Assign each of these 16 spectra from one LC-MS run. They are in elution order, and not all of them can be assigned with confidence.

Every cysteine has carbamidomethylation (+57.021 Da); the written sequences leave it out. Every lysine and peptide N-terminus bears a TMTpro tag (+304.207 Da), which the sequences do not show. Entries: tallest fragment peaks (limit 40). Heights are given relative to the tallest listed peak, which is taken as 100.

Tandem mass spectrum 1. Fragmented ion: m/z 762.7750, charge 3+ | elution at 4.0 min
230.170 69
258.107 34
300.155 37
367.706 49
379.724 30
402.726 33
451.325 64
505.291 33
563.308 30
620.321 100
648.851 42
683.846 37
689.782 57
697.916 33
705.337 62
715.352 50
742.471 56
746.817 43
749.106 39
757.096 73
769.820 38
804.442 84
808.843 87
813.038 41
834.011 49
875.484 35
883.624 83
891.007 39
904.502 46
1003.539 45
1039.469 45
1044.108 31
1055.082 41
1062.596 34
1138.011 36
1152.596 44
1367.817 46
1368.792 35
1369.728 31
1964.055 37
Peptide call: EADLAAQEEAAKK [99%]
Cleavages seen: 7 of 12; Protein's organism: Homo sapiens
Annotation: 620.321 b3, 804.442 b5, 883.624 y2, 757.096 precursor-NH3 3+, 451.325 y1, 834.011 y10 2+, 1003.539 b7, 300.155 int(ADL), 875.484 b6, 697.916 y7-NH3 2+, 505.291 b2

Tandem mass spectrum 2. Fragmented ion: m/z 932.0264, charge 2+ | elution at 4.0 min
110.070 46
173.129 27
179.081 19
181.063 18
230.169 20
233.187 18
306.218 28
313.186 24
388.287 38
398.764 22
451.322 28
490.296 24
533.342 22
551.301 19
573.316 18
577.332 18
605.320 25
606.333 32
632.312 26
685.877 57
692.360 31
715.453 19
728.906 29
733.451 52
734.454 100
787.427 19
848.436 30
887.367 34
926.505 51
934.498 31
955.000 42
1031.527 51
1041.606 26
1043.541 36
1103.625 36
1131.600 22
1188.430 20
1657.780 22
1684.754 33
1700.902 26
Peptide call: GQDSIEPVPGQK [99%]
Cleavages seen: 7 of 11; Protein's organism: Homo sapiens
Annotation: 733.451 y4, 1031.527 b7, 692.360 b4, 934.498 b6, 451.322 y1, 1041.606 y7-NH3, 605.320 b3, 490.296 b2, 787.427 b5-H2O, 577.332 a3

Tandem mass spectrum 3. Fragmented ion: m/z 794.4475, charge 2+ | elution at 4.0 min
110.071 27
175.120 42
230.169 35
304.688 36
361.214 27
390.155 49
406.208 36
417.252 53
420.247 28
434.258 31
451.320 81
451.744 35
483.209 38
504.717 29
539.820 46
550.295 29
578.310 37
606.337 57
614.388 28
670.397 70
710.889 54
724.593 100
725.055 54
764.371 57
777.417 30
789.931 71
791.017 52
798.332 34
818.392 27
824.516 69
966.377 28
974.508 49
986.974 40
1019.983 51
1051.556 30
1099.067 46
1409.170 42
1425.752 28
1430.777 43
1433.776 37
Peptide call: DSAGEPLYK [99%]
Cleavages seen: 5 of 8; Protein's organism: Homo sapiens
Annotation: 451.320 y1, 824.516 y4, 764.371 b5, 974.508 b7, 578.310 b3, 614.388 y2, 420.247 b1

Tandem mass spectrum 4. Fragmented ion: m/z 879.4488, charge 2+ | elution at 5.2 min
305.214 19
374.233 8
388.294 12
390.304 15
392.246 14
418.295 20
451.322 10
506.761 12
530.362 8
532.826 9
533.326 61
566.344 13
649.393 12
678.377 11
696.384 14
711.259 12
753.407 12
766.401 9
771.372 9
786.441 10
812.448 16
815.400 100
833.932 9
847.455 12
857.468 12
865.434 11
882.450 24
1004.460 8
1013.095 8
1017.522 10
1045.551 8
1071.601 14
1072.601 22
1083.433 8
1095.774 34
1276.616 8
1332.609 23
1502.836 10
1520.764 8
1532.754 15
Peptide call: IDYGEYM(ox)DK [99%]
Cleavages seen: 7 of 8; Protein's organism: Homo sapiens
Annotation: 533.326 b2, 882.450 b5, 418.295 b1, 305.214 tag ion, 812.448 y4-CH4SO, 390.304 a1, 696.384 b3, 566.344 y2, 753.407 b4, 678.377 b3-H2O, 451.322 y1

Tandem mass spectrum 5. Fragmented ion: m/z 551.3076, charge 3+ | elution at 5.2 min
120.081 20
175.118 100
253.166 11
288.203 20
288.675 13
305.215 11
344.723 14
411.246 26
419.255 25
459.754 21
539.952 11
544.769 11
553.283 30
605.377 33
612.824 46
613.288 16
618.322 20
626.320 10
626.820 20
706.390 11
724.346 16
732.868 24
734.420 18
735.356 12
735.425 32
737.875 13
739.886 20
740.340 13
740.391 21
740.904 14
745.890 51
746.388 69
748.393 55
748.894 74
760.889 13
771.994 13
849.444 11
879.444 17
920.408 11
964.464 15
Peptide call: NIRDDEGFIIR [99%]
Cleavages seen: 8 of 10; Protein's organism: Homo sapiens
Annotation: 175.118 y1, 605.377 y5, 419.255 b1, 459.754 b5 2+, 288.203 y2, 120.081 Imm-F, 734.420 y6, 964.464 y8, 344.723 b3 2+, 305.215 tag ion, 849.444 y7, 626.320 b8 2+

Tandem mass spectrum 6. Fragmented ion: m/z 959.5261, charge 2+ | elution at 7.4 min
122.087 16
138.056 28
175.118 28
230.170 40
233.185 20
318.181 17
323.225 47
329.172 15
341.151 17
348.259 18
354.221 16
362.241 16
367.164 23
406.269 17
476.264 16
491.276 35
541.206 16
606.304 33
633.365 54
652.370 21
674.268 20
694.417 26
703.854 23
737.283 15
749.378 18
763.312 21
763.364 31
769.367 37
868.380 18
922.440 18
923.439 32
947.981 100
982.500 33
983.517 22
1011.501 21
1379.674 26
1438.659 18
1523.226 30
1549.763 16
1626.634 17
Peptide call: ADDYIEITGAGGK [90%]
Cleavages seen: 4 of 12; Protein's organism: Homo sapiens
Annotation: 769.367 b4, 491.276 b2, 606.304 b3, 1011.501 b6, 348.259 a1

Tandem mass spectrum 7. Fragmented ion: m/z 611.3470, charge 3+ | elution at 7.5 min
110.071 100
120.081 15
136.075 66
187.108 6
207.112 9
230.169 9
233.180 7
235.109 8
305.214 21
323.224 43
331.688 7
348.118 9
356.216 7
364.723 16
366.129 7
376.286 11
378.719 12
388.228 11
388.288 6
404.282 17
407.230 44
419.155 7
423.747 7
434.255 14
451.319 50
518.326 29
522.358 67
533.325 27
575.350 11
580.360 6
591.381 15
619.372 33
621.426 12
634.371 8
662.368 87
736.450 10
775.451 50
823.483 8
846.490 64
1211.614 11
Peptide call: EVEIAYSDVAK [99%]
Cleavages seen: 10 of 10; Protein's organism: Homo sapiens
Annotation: 662.368 b3, 522.358 y2, 136.075 Imm-Y, 846.490 b5, 451.319 y1, 775.451 b4, 533.325 b2, 305.214 tag ion, 434.255 b1, 621.426 y3, 1211.614 b8, 736.450 y4, 207.112 int(AY-CO), 348.118 int(YSD-H2O), 235.109 int(AY), 823.483 y5, 634.371 a3, 366.129 int(YSD)

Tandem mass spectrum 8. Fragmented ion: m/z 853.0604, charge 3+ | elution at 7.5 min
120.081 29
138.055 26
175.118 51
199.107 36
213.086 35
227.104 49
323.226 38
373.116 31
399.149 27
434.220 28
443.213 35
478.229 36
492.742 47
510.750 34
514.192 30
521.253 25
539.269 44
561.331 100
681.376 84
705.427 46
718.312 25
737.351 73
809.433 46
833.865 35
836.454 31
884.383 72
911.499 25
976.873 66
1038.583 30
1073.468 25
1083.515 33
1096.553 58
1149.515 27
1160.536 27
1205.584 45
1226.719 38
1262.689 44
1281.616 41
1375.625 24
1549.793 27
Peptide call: DMGEM(ox)VTQGQTDAQYM(ox)FLR [60%]
Annotation: 681.376 y5-CH4SO, 737.351 b4, 884.383 b5, 175.118 y1, 809.433 y6-CH4SO, 1205.584 b9-CH4SO, 1281.616 y11-CH4SO, 120.081 Imm-F, 1160.536 y9, 521.253 y8-H2O 2+

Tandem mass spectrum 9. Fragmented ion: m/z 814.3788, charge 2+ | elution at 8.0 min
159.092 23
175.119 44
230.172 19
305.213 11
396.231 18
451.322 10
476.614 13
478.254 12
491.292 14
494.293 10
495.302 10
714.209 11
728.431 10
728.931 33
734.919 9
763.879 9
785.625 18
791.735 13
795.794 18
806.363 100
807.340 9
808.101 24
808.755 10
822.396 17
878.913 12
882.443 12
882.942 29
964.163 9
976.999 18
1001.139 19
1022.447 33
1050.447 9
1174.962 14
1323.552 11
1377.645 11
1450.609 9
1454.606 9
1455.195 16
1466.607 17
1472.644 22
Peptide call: WDTDAAWGMDR [90%]
Cleavages seen: 4 of 10; Protein's organism: Homo sapiens
Annotation: 806.363 y7, 175.119 y1, 1022.447 y9, 159.092 Imm-W, 822.396 b4, 491.292 b1, 305.213 tag ion

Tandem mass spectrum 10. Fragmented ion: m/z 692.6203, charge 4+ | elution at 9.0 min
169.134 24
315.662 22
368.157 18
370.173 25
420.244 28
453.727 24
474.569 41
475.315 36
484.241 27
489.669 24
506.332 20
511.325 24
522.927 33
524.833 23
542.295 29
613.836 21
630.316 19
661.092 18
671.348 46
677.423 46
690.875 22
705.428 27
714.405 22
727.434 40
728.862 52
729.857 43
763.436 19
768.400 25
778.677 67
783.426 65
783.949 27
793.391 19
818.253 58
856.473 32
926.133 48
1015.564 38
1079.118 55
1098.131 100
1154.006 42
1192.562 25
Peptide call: MDQDKDDQITLEEFK [90%]
Cleavages seen: 5 of 14; Protein's organism: Homo sapiens
Annotation: 728.862 b7 2+, 671.348 b6 2+, 727.434 y3, 856.473 y4, 613.836 b5 2+

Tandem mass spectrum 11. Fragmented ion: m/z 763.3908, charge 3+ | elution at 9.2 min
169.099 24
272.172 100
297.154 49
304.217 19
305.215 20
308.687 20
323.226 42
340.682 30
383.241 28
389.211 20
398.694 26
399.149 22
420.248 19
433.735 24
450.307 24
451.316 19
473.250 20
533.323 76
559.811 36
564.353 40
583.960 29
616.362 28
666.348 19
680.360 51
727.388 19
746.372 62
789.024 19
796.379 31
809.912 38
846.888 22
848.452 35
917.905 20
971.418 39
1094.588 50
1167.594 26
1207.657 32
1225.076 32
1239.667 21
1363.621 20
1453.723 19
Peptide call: EVM(ox)PAQSMPLPTELGDPR [90%]
Cleavages seen: 5 of 17; Protein's organism: Homo sapiens
Annotation: 272.172 y2, 533.323 b2, 680.360 b3, 1094.588 y10, 297.154 int(PAQ), 848.452 b5, 616.362 b3-CH4SO, 305.215 tag ion

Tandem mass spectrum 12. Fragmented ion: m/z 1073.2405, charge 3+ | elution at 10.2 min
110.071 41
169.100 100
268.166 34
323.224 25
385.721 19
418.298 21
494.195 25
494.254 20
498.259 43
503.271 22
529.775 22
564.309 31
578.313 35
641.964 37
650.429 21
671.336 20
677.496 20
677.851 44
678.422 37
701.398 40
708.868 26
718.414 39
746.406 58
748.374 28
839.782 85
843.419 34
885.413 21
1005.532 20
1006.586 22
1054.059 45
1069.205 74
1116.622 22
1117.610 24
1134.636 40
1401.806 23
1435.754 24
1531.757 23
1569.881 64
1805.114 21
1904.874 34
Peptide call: GDTPASATAGDTLSVPAPAVQPEESLK [90%]
Cleavages seen: 7 of 26; Protein's organism: Homo sapiens
Annotation: 1569.881 y12, 746.406 b5, 1134.636 y7, 701.398 y10 2+, 718.414 a5, 578.313 b3, 268.166 int(VPA), 1117.610 y7-NH3, 1531.757 b14-H2O, 1401.806 y10, 1006.586 y6, 1116.622 y7-H2O, 1005.532 b8

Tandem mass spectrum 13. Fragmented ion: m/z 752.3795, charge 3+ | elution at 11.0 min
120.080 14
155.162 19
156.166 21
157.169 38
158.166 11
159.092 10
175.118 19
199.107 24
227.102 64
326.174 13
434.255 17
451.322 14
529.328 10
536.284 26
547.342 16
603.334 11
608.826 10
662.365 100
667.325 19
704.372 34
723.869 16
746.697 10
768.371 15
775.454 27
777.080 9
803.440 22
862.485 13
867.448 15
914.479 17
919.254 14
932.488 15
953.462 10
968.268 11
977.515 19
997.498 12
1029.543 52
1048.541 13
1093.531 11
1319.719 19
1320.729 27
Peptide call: ELDLSDANPEVTMTM(ox)LR [95%]
Cleavages seen: 13 of 16; Protein's organism: Homo sapiens
Annotation: 662.365 b3, 704.372 y6-CH4SO, 775.454 b4, 536.284 y4, 803.440 y7-CH4SO, 667.325 y5, 175.118 y1, 977.515 b6, 434.255 b1, 547.342 b2, 768.371 y6, 932.488 y8-CH4SO, 867.448 y7, 1048.541 b7, 862.485 b5, 1093.531 y9, 746.697 precursor-NH3 3+, 529.328 b2-H2O

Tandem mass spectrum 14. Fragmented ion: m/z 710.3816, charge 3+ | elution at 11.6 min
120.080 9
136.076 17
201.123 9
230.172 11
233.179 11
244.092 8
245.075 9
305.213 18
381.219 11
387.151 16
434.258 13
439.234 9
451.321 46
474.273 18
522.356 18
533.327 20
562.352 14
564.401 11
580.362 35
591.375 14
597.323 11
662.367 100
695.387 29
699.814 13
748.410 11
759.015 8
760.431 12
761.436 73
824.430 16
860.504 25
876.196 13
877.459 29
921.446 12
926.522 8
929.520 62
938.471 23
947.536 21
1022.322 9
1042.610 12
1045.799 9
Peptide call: VEEVVSLMNEDEK [98%]
Cleavages seen: 10 of 12; Protein's organism: Homo sapiens
Annotation: 662.367 b3, 761.436 b4, 929.520 b6-H2O, 451.321 y1, 580.362 y2, 695.387 y3, 860.504 b5, 938.471 y5, 947.536 b6, 533.327 b2, 305.213 tag ion, 824.430 y4, 562.352 y2-H2O, 1042.610 b7-H2O, 921.446 y5-NH3, 201.123 int(SL), 245.075 int(ED), 244.092 int(NE)

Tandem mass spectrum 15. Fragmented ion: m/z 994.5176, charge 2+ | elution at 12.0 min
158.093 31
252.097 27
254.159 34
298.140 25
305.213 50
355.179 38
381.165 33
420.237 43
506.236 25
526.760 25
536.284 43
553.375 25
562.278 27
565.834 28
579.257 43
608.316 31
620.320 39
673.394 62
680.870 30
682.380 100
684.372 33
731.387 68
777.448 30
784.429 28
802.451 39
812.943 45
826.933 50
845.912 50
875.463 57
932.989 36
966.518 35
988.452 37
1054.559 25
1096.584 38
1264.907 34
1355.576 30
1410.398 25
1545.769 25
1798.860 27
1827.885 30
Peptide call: FETIEFDESAGAVLR [60%]
Annotation: 682.380 b3, 673.394 y7, 305.213 tag ion, 802.451 y8, 158.093 y1-NH3, 777.448 b4-H2O, 784.429 y8-H2O

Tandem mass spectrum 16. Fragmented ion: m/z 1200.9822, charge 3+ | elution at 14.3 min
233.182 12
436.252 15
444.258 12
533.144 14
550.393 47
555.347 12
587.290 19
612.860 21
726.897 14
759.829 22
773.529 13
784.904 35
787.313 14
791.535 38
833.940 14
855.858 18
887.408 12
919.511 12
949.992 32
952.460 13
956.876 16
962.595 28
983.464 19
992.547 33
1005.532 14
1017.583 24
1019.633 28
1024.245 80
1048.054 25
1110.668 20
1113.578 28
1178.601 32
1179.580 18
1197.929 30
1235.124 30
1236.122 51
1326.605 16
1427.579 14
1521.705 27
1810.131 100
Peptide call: QEDKDDLDVTELTNEDLLDQLVK [90%]
Cleavages seen: 8 of 22; Protein's organism: Homo sapiens
Annotation: 550.393 y2, 791.535 y4, 1235.124 b16 2+, 1019.633 y6, 1017.583 y15 2+, 1005.532 b12 2+, 726.897 b7 2+, 833.940 b9 2+, 773.529 y4-H2O

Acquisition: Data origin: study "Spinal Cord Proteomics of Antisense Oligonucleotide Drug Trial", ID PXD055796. The sample originates from Homo sapiens. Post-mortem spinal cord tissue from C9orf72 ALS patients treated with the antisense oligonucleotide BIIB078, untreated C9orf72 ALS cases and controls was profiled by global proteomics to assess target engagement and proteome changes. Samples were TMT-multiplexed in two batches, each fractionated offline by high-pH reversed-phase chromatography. Recorded for this sample: run type: fraction series; material: spinal cord tissue; extract: high-pH reversed-phase peptide fraction; fraction: 62. Enzyme used for proteolysis: trypsin. Tandem mass spectra were obtained on Orbitrap Astral by means of HCD fragmentation.